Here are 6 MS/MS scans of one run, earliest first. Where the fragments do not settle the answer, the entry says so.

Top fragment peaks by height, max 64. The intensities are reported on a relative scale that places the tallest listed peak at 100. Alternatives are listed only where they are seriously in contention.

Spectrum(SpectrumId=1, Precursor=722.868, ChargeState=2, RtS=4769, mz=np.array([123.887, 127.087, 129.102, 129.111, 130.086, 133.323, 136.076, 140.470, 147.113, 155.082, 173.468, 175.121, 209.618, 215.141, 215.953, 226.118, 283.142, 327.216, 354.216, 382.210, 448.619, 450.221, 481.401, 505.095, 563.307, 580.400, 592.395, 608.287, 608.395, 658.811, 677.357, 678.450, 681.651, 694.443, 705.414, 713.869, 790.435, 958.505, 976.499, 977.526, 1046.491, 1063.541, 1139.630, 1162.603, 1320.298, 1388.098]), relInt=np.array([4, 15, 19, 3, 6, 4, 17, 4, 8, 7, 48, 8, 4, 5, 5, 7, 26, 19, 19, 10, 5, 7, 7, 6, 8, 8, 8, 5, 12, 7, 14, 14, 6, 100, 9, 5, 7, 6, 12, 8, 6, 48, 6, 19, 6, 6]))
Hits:
1. GPQVSS[+27.9949]ALNLDTSK	0.85
Modified residues: formylation on S6 | Formula: C60H101N17O24 | Monoisotopic mass: 1443.7205 Da | Protein's organism: Homo sapiens
Peak assignments: 1063.541 (y10), 283.142 (b3), 354.216 (a4), 1162.603 (y11), 129.102 (y1-H2O), 127.087 (a2), 677.357 (y6), 976.499 (y9), 382.210 (b4), 147.113 (y1), 563.307 (y5), 450.221 (y4), 790.435 (y7), 155.082 (b2), 130.086 (y1-NH3), 713.869 (precursor-H2O^2)

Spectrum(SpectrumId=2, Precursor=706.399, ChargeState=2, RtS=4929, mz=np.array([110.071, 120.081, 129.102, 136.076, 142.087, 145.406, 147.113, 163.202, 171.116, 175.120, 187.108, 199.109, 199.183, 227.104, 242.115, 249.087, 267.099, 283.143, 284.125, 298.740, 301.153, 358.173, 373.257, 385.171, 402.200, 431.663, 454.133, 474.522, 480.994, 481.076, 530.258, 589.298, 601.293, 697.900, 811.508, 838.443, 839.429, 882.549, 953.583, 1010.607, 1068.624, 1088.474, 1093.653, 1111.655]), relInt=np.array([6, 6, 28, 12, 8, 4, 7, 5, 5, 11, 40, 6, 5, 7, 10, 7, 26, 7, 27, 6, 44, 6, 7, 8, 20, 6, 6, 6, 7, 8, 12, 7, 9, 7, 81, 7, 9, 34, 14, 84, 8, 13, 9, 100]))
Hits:
1. NK[+58.0055]TGAAPIIDVVR	0.75
Peak assignments: 1111.655 (y11), 1010.607 (y10), 811.508 (y7), 301.153 (b2), 882.549 (y8), 284.125 (b2-NH3), 402.200 (b3), 953.583 (y9), 530.258 (b5), 175.120 (y1), 601.293 (b6), 1093.653 (y11-H2O), 385.171 (b3-NH3), 373.257 (y3), 283.143 (b2-H2O)

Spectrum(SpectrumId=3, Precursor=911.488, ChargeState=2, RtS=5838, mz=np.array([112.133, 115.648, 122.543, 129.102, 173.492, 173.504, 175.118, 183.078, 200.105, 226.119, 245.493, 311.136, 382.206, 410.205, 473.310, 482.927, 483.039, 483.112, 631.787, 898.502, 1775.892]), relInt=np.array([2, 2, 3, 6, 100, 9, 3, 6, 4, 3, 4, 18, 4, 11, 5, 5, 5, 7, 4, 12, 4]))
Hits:
1. [+27.9949]-GPQVSGELKGPGVDVNLK	0.35
Peak assignments: 311.136 (b3), 898.502 (y9), 410.205 (b4), 129.102 (y1-H2O), 183.078 (b2), 473.310 (y4)

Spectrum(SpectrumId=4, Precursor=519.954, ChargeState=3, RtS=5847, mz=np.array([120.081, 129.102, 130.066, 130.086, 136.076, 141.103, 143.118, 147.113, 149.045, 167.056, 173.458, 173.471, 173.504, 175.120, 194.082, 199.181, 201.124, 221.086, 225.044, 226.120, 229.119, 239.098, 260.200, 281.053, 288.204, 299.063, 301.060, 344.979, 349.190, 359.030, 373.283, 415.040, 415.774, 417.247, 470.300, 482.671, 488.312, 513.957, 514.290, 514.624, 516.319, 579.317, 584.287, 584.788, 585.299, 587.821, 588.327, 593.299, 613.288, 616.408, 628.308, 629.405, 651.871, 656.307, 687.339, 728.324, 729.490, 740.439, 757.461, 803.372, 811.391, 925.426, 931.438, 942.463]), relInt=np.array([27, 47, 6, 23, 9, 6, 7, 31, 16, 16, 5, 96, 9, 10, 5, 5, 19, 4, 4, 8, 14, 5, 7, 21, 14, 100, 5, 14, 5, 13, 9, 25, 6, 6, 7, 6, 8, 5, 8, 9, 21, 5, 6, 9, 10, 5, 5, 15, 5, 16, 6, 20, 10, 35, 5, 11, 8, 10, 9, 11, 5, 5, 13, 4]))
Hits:
1. [+27.9949]-LNKDNDTLKDLLK	0.85
Modified residues: formylation on the N-terminus | Formula: C67H116N18O24 | Monoisotopic mass: 1556.8410 Da | Protein's organism: Homo sapiens
Peak assignments: 129.102 (y1-H2O), 147.113 (y1), 130.086 (y1-NH3), 616.408 (y5), 593.299 (b10^2), 728.324 (b6), 585.299 (a5), 651.871 (y11^2), 514.624 (precursor-NH3^3+i), 373.283 (y3), 584.788 (b10-NH3^2), 488.312 (y4), 729.490 (y6), 514.290 (precursor-NH3^3), 470.300 (y4-H2O), 260.200 (y2), 415.774 (y7^2), 584.287 (b10-H2O^2), 925.426 (b8-NH3), 588.327 (y10^2+i), 587.821 (y10^2), 613.288 (b5), 513.957 (precursor-H2O^3), 579.317 (y10-NH3^2), 942.463 (b8)

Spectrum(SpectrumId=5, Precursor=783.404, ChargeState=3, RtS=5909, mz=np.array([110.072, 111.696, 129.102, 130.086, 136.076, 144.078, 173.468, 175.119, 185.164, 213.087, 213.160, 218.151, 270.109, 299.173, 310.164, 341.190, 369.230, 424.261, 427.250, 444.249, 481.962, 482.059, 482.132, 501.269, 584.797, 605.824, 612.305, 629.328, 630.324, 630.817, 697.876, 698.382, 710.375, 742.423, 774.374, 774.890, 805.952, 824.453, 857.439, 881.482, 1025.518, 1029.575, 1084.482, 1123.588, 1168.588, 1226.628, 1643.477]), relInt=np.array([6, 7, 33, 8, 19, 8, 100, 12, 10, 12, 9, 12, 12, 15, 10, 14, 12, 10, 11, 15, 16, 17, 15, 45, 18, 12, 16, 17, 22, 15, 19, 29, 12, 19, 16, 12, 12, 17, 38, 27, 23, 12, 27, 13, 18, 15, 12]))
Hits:
1. [+27.9949]-IKGDVPSVGLEGPDVDLQGPEAK	0.65
2. IKGDVPS[+27.9949]VGLEGPDVDLQGPEAK	0.15
Protein's organism: Homo sapiens
Peak assignments, taking the likeliest candidate: 501.269 (y5), 857.439 (y8), 129.102 (y1-H2O), 881.482 (b9), 742.423 (y7), 1168.588 (y11), 584.797 (y11^2), 824.453 (b8), 629.328 (y6), 612.305 (y6-NH3), 444.249 (y4), 299.173 (int(LQG)), 1123.588 (b11), 270.109 (int(GPD)), 218.151 (y2), 130.086 (y1-NH3)

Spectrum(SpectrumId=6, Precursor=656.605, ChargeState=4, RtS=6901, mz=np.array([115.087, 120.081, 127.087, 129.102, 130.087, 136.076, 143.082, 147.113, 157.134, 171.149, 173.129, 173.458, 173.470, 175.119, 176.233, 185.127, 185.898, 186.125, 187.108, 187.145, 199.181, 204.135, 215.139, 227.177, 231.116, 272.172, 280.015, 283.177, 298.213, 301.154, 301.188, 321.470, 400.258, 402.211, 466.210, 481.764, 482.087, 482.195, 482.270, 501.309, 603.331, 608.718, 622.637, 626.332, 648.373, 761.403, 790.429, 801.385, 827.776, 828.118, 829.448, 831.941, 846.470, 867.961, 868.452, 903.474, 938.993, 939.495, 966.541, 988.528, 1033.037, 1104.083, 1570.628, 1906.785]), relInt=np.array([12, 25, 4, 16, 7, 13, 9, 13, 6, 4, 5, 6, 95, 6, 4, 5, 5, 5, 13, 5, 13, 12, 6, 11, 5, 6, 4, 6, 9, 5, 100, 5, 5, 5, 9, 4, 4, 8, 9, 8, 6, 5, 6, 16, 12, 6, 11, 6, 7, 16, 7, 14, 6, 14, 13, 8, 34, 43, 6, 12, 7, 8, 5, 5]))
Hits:
1. AAINK[+58.0055]HIQTLRDWGVDVFTVPGK	0.30
Peak assignments: 301.188 (y3), 939.495 (b16^2+i), 938.993 (b16^2), 120.081 (immonium F), 626.332 (b16^3), 129.102 (y1-H2O), 831.941 (b14^2), 187.108 (y2-NH3), 147.113 (y1), 648.373 (y6), 204.135 (y2), 115.087 (a2), 988.528 (b17^2), 143.082 (b2), 501.309 (y5), 1104.083 (b19-NH3^2), 130.087 (y1-NH3), 827.776 (y21^3), 215.139 (int(TL)), 283.177 (y3-H2O), 157.134 (int(AI-CO)), 301.154 (int(NK[+58.0055])), 185.127 (int(AI)), 187.145 (int(TL-CO)), 186.125 (y2-H2O), 400.258 (y4)

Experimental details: Sample origin: Homo sapiens. Doxycycline-induced BirA-Rho GTPase, 50 uM biotin 16 h, RIPA lysis, streptavidin pulldown, gel stacking band, trypsin digestion, nanoLC 3 h gradient, Orbitrap Fusion HCD, Mascot search. Sample conditions: material: immortalized podocytes, streptavidin pulldown; treatment: BioID bait Cdc42; genotype: wild type. Digested with trypsin. Measurements were performed with Orbitrap Fusion as the instrument.